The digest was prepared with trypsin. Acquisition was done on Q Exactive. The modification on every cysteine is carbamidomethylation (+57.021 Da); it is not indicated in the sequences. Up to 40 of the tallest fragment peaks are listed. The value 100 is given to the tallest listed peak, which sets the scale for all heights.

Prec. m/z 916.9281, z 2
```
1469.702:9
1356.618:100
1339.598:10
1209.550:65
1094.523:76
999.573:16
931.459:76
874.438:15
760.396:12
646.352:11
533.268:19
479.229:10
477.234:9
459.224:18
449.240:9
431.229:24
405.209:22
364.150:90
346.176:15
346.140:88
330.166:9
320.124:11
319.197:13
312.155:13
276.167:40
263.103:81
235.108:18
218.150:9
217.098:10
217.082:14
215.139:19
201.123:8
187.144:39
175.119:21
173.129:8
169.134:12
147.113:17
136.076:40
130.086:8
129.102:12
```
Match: FDTIFDYGNNLQETR
ID confidence: 99%
Modified residues: none
Cleavages seen: 13 of 14
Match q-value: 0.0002
Ions assigned:
```
1469.702:9 <y12>
1356.618:100 <y11>
1339.598:10 <y11-NH3>
1209.550:65 <y10>
1094.523:76 <y9>
999.573:16 <unknown>
931.459:76 <y8>
874.438:15 <y7>
760.396:12 <y6>
646.352:11 <y5>
533.268:19 <y4>
479.229:10 <unknown>
477.234:9 <b4>
459.224:18 <b4-H2O>
449.240:9 <a4>
431.229:24 <unknown>
405.209:22 <y3>
364.150:90 <b3>
346.176:15 <unknown>
346.140:88 <b3-H2O>
330.166:9 <int. DTI>
320.124:11 <unknown>
319.197:13 <unknown>
312.155:13 <int. DTI-H2O>
276.167:40 <y2>
263.103:81 <b2>
235.108:18 <a2>
218.150:9 <unknown>
217.098:10 <unknown>
217.082:14 <int. DT>
215.139:19 <int. TI>
201.123:8 <unknown>
187.144:39 <int. TI-CO>
175.119:21 <y1>
173.129:8 <unknown>
169.134:12 <unknown>
147.113:17 <unknown>
136.076:40 <imm. Y>
130.086:8 <unknown>
129.102:12 <unknown>
```